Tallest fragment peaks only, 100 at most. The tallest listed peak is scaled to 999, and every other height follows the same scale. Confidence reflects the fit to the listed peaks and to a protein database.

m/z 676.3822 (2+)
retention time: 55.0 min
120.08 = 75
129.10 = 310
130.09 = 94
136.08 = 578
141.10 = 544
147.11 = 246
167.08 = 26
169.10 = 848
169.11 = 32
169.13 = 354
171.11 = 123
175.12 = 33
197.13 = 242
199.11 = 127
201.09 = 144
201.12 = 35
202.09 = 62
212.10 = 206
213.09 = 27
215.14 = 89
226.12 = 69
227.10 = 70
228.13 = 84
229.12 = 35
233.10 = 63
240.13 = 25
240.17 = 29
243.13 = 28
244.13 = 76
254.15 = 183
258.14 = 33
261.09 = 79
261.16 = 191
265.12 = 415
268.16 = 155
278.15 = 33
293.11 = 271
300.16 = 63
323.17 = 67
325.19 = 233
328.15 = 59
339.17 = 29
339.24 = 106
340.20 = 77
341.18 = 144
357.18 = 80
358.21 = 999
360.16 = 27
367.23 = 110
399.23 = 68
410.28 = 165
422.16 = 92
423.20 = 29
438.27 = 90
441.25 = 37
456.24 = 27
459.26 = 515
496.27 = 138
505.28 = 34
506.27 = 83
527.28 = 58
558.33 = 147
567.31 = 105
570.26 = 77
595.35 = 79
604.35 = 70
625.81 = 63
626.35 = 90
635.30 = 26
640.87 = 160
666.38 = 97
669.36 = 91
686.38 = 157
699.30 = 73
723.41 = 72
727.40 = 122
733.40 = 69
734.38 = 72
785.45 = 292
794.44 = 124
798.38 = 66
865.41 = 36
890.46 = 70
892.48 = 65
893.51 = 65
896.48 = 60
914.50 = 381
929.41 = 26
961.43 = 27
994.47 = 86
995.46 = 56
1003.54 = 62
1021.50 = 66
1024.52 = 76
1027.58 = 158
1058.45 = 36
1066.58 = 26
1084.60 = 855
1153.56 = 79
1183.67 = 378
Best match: APVGLEVQVTPNK
Estimated confidence: firm, 99%
Close rivals: none
Modified residues: none; Chemical formula: C60H102N16O19; Monoisotopic mass: 1350.7507 Da; Precursor error: -0.6 ppm; Explained intensity: 70%; Cleavages seen: 12 of 12; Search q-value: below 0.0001
Annotation: [(129.10, "y1-H2O"), (130.09, "y1-NH3"), (141.10, "a2"), (147.11, "y1"), (169.10, "b2"), (169.13, "internal PV-CO"), (171.11, "internal GL"), (197.13, "internal PV"), (201.12, "internal VT"), (212.10, "internal PN"), (215.14, "internal LE-CO"), (228.13, "internal VQ"), (229.12, "internal EV"), (240.17, "a3"), (243.13, "internal LE"), (244.13, "y2-NH3"), (254.15, "internal PVG"), (261.16, "y2"), (268.16, "b3"), (300.16, "internal GLE"), (325.19, "b4"), (339.17, "internal EVQ-H2O"), (340.20, "y3-H2O"), (341.18, "y3-NH3"), (357.18, "internal EVQ"), (358.21, "y3"), (367.23, "internal PVGL"), (399.23, "internal VGLE"), (410.28, "a5"), (438.27, "b5"), (441.25, "y4-H2O"), (456.24, "internal EVQV"), (459.26, "y4"), (496.27, "internal PVGLE"), (505.28, "y9-H2O^2"), (558.33, "y5"), (567.31, "b6"), (595.35, "internal PVGLEV"), (640.87, "y12^2"), (666.38, "b7"), (669.36, "y6-NH3"), (686.38, "y6"), (785.45, "y7"), (794.44, "b8"), (893.51, "b9"), (896.48, "y8-H2O"), (914.50, "y8"), (1027.58, "y9"), (1084.60, "y10"), (1183.67, "y11")]
Likely interfering peptide: TPEYQEVNIMK, charge 2, m/z 676.33; its peaks: b2 199.11, y2 278.15, b3 328.15, y5 604.35, b8 961.43, y8 1024.52, y9 1153.56

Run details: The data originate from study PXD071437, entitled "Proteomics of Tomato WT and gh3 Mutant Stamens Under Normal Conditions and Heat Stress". The analysed material came from Solanum lycopersicum. Sample conditions: strain: Micro-Tom; material: stamens from 10 mm floral buds. Protease for the digest: trypsin. Instrument for these spectra: Q Exactive.